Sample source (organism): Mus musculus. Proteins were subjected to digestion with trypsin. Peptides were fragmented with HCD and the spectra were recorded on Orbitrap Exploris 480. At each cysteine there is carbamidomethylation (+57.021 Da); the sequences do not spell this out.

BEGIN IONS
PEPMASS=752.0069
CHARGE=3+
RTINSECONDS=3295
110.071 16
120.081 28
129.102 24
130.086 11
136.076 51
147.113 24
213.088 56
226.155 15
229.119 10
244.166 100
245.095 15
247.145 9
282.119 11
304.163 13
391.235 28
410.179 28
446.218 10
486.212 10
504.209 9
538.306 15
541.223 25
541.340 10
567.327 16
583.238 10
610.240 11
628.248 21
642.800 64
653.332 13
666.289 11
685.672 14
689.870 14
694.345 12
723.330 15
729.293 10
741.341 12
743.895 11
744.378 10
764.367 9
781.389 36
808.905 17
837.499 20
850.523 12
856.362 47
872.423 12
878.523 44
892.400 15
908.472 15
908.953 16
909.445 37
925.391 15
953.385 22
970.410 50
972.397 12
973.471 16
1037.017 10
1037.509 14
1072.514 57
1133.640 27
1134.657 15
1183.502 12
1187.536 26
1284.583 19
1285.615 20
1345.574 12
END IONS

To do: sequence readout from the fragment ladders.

Neutral mass 2252.999 Da (precursor m/z 752.0069, 3+).

y-ion series, C-terminus onward, starting at 19.018 (water plus a proton):
y1 147.113: +128.095 = K
y2 244.166: +97.053 = P
y3 391.235: +147.069 = F
y4 538.306: +147.071 = F
y5 653.332: +115.026 = D
y6 781.389: +128.057 = Q
y7 909.445: +128.056 = Q
y8 1072.514: +163.069 = Y
y9 1187.536: +115.022 = D
y10 1284.583: +97.047 = P
The whole peptide (MH+) lies 969.42 above the last y ion, matching unidentified residues

b series, N-terminal end first, starting from the mass of a proton (1.007):
b? 282.119: +281.112 = unidentified residues
b? 410.179: +128.060 = Q
b? 541.223: +131.044 = M
b? 628.248: +87.025 = S
b? 741.341: +113.093 = L/I
b? 856.362: +115.021 = D
b? 970.410: +114.048 = N

Result: [gap 281.112]QMSLDNPDYQQDFFPK, incomplete where a mass is shown. Each L may be isoleucine.

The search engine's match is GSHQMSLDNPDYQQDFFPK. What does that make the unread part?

Gap 281.112 -> GSH (281.112)
Total: 2252.980 Da calculated, 2252.999 Da from the precursor.

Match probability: 90%
Labelled peaks: y_2 at 244.166; y_10++ at 642.800; y_8 at 1072.514; int PD at 213.088; immonium Y at 136.076; b_9 at 970.410; b_8 at 856.362; y_7 at 909.445; y_6 at 781.389; b_4 at 410.179; immonium F at 120.081; y_3 at 391.235; y_9 at 1187.536; b_5 at 541.223; y_1-H2O at 129.102; y_1 at 147.113; b_9-NH3 at 953.385; b_6 at 628.248; y_10 at 1284.583; immonium H at 110.071; b_7-H2O at 723.330; y_4 at 538.306; y_2-H2O at 226.155; y_5 at 653.332; b_7 at 741.341; b_12 at 1345.574; b_6-H2O at 610.240; y_1-NH3 at 130.086; b_3 at 282.119; b_11-NH3++ at 583.238; int LD at 229.119; y_7-H2O++ at 446.218; int PDYQ at 504.209; y_6-NH3 at 764.367